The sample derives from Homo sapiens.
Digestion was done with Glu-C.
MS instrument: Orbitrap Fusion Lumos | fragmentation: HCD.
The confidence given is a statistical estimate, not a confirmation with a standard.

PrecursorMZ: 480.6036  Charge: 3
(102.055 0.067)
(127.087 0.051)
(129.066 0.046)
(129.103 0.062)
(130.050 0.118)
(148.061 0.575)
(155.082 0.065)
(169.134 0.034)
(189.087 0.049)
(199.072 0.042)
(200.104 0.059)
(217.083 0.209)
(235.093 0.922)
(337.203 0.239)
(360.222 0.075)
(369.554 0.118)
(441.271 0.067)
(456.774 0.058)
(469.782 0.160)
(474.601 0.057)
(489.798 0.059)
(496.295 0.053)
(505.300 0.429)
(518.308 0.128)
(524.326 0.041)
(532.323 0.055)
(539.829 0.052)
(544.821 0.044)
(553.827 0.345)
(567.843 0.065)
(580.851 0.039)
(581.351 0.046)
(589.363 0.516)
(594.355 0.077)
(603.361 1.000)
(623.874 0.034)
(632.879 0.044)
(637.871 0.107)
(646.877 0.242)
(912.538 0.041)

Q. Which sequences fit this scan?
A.
- AGAAKRKATGPPVSE, probability 99%

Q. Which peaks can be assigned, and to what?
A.
imm E	102.055
int GP-CO	127.087
b2	129.066
y1-H2O	130.050
y1	148.061
int GP	155.082
b3	200.104
y2-H2O	217.083
y2	235.093
b10++	456.774
prec-H2O+++	474.601
b11-H2O++	496.295
b11++	505.300
b12-H2O++	544.821
b12++	553.827
b13-H2O++	594.355
b13++	603.361
b14-H2O++	637.871
b14++	646.877
b10	912.538

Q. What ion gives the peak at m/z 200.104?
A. At m/z 200.104: b3, corresponding to the first 3 residues (AGA), charge 1+.

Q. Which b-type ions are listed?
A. b2, b3, b10, b11, b12, b13 and b14.

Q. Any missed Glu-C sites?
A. No.

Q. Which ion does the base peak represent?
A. It is b13++ at m/z 603.361: the first 13 residues (AGAAKRKATGPPV), charge 2+.